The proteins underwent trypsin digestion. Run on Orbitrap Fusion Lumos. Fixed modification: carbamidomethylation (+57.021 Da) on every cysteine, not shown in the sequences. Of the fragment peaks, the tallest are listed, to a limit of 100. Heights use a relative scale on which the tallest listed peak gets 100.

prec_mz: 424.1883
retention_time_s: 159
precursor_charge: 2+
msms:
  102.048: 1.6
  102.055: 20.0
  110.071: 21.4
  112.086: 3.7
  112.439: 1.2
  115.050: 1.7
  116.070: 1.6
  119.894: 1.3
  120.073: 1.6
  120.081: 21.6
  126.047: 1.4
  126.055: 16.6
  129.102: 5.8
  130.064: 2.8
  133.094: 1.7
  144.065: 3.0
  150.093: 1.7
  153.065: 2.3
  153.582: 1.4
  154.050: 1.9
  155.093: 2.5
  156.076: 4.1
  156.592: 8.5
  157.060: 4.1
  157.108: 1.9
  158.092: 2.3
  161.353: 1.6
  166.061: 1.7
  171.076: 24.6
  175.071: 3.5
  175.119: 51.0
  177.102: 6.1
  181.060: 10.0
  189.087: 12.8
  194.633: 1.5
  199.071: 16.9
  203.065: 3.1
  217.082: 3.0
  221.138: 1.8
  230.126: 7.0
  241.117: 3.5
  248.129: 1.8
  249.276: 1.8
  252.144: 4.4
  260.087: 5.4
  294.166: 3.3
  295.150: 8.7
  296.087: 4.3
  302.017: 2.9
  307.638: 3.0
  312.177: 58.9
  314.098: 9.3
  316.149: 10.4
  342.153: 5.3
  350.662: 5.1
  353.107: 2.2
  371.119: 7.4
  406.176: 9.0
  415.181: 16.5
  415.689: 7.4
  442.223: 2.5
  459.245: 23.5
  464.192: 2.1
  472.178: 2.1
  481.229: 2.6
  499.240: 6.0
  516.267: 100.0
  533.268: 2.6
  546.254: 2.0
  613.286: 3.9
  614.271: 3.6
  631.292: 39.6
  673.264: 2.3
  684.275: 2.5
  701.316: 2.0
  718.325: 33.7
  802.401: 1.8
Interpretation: ESDGFHR
Posterior probability: 99%
Mods: none
Chemical formula: C35H50N12O13
Intensity explained: 74%
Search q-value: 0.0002
Precursor neutral mass: 846.362 Da
What each peak is: 175.119 is y1; 312.177 is y2; 459.245 is y3; 516.267 is y4; 631.292 is y5; 316.149 is y5^2; 718.325 is y6; 217.082 is b2; 157.108 is y1-H2O; 158.092 is y1-NH3; 294.166 is y2-H2O; 295.150 is y2-NH3; 442.223 is y3-NH3; 499.240 is y4-NH3; 613.286 is y5-H2O; 614.271 is y5-NH3; 307.638 is y5-NH3^2; 350.662 is y6-H2O^2; 199.071 is b2-H2O; 314.098 is b3-H2O; 371.119 is b4-H2O; 102.055 is a1; 189.087 is a2; 415.181 is p-H2O^2; 175.071 is internal SD-CO; 203.065 is internal SD; 260.087 is internal SDG; 342.153 is internal GFH; 110.071 is imm. H; 112.086 is imm. R-NH3; 120.081 is imm. F